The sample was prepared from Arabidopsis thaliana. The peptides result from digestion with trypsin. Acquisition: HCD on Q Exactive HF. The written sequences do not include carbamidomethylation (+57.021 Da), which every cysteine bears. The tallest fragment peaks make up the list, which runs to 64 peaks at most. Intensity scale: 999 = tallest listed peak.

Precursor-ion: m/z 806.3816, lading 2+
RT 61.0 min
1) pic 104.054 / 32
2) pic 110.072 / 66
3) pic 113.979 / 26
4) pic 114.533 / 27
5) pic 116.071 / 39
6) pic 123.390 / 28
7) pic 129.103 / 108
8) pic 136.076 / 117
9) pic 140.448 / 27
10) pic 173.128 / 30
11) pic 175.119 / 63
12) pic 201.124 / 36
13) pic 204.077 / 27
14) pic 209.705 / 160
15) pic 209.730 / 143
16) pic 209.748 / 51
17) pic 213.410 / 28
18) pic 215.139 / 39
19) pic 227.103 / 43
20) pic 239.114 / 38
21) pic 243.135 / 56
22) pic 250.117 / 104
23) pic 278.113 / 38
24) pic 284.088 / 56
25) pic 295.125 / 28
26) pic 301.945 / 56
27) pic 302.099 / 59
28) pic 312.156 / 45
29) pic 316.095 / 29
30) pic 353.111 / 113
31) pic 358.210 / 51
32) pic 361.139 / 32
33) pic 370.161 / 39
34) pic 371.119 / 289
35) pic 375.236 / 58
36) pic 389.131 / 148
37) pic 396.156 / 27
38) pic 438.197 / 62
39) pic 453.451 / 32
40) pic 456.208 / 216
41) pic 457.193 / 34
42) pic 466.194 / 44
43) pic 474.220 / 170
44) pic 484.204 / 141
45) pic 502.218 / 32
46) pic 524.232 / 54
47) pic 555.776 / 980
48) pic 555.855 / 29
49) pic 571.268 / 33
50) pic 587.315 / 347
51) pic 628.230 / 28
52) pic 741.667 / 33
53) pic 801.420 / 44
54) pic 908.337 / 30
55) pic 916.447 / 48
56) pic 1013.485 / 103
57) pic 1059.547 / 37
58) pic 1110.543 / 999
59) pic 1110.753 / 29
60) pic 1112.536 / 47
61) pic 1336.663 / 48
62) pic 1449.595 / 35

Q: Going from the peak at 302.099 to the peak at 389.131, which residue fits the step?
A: A gap of 87.032 fits serine (S), residue mass 87.032.

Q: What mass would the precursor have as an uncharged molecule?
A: 1610.749 Da; that is (m/z − 1.00728) times 2.

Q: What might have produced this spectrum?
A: EGDSIPPDVDPDTVR (99%)

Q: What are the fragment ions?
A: 173.13 int SI-CO; 175.12 y1; 201.12 int SI; 284.09 b3-H2O; 302.10 b3; 312.16 int PDV; 358.21 y3-NH3; 371.12 b4-H2O; 375.24 y3; 389.13 b4; 474.22 a5; 484.20 b5-H2O; 502.22 b5; 524.23 int PPDVD; 555.78 y10++; 587.32 y5; 916.45 y8; 1013.49 y9; 1110.54 y10

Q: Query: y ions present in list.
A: y1, y3, y5, y8, y9 and y10.

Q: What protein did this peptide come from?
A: Protein MULTIPLE CHLOROPLAST DIVISION SITE 1 (MCD1, Q8GWA7), residues 233 to 247; it is shared, with other genes numbering 1.

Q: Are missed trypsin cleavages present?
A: None were missed.